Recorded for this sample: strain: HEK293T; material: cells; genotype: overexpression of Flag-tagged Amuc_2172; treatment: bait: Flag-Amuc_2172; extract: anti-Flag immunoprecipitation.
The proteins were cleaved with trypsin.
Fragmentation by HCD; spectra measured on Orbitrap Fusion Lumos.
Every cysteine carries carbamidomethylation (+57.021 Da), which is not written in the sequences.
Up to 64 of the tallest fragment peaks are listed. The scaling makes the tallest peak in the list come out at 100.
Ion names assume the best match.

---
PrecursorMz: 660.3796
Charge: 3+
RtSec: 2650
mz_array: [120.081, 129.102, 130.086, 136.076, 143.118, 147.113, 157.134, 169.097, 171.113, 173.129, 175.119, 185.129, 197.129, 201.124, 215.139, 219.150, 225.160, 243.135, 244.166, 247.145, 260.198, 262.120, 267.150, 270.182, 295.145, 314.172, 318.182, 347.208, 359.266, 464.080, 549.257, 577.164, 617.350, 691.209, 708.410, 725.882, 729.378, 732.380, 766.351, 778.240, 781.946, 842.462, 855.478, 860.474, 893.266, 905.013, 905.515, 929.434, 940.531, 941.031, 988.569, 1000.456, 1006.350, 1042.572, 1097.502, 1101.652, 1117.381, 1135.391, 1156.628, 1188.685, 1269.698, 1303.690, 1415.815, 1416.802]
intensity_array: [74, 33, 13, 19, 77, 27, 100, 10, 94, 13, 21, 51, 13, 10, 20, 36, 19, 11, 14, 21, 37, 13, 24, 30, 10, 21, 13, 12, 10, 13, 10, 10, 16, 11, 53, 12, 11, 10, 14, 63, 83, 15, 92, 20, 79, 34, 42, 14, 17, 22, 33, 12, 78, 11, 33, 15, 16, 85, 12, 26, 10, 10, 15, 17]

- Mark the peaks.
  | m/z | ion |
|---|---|
| 147.11 | y_1 |
| 260.20 | y_2 |
| 359.27 | y_3 |
| 617.35 | y_5 |
| 732.38 | y_6 |
| 860.47 | y_7 |
| 988.57 | y_8 |
| 1101.65 | y_9 |
| 1188.69 | y_10 |
| 1415.82 | y_13 |
| 708.41 | y_13++ |
| 781.95 | y_14++ |
| 855.48 | y_15++ |
| 905.01 | y_16++ |
| 940.53 | y_17++ |
| 171.11 | b_2 |
| 270.18 | b_3 |
| 129.10 | y_1-H2O |
| 130.09 | y_1-NH3 |
| 842.46 | y_7-H2O |
| 143.12 | a_2 |
| 173.13 | internal LS-CO |
| 201.12 | internal LS |
| 219.15 | internal VF-CO |
| 247.15 | internal VF |
| 262.12 | internal FGG |
| 267.15 | internal FF-CO |
| 295.15 | internal FF |
| 318.18 | internal AVF |
| 120.08 | imm. F |
| 905.52 | y_16++ iso1 |
| 941.03 | y_17++ iso1 |

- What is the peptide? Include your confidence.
  VAVFFGGLSIKKDEEVLK
Conf.: confident, 99%

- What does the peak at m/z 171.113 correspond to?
  Identity of m/z 171.113: b_2 - the first 2 residues (VA), charge 1+.

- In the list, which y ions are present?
  y1, y2, y3, y5, y6, y7, y8, y9, y10, y13, y14, y15, y16 and y17.